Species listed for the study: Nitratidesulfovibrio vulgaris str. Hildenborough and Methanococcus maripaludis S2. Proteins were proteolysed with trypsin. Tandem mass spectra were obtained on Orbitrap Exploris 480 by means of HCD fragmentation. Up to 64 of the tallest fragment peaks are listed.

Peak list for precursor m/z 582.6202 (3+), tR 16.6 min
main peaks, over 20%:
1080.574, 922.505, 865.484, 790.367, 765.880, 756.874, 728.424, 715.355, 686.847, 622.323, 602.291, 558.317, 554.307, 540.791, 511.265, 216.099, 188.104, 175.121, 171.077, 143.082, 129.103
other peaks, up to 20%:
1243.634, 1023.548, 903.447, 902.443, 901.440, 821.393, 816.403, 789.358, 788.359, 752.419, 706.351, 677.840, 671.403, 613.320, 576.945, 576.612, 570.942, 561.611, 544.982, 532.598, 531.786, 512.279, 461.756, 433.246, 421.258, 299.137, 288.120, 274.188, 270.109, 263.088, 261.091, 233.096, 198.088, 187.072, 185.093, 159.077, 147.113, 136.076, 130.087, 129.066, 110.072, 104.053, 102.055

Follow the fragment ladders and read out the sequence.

The precursor at m/z 582.6202 with charge 3+ has a neutral mass of 1744.839 Da.

y-ion ladder, read starting at the C-terminus, from H2O plus a proton (19.018):
y1 175.121: +156.103 = R
y2 274.188: +99.067 = V
y3 421.258: +147.070 = F
y4 558.317: +137.059 = H
y5 671.403: +113.086 = L/I
y6 728.424: +57.021 = G
y7 865.484: +137.060 = H
y8 922.505: +57.021 = G
y9 1023.548: +101.043 = T
y10 1080.574: +57.026 = G
y11 1243.634: +163.060 = Y
From: last y ion; to: whole peptide (MH+); difference: 502.21 = a gap, not read here

These singly charged ions give only part of the sequence: (502.21 Da)YGTGHGLHFVR. L stands for leucine or isoleucine, which have the same mass.

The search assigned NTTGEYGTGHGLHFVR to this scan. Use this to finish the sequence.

NTTGE weighs 502.202, for the gap of 502.21.
Peptide mass: 1744.828 Da (calculated).

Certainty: very strong
Interpreted peaks: 102.055: imm E, 110.072: imm H, 136.076: imm Y, 159.077: internal TG, 175.121: y1, 187.072: internal GE, 188.104: a2, 198.088: b2-H2O, 216.099: b2, 270.109: internal TGE-H2O, 274.188: y2, 288.120: internal TGE, 299.137: b3-H2O, 421.258: y3, 433.246: y7++, 461.756: y8++, 512.279: y9++, 531.786: y10-H2O++, 540.791: y10++, 558.317: y4, 576.612: parent-H2O+++, 576.945: parent-NH3+++, 613.320: y11-H2O++, 622.323: y11++, 671.403: y5, 677.840: y12-H2O++, 686.847: y12++, 706.351: y13-H2O++, 715.355: y13++, 728.424: y6, 756.874: y14-H2O++, 765.880: y14++, 816.403: y15++, 865.484: y7, 922.505: y8, 1023.548: y9, 1080.574: y10, 1243.634: y11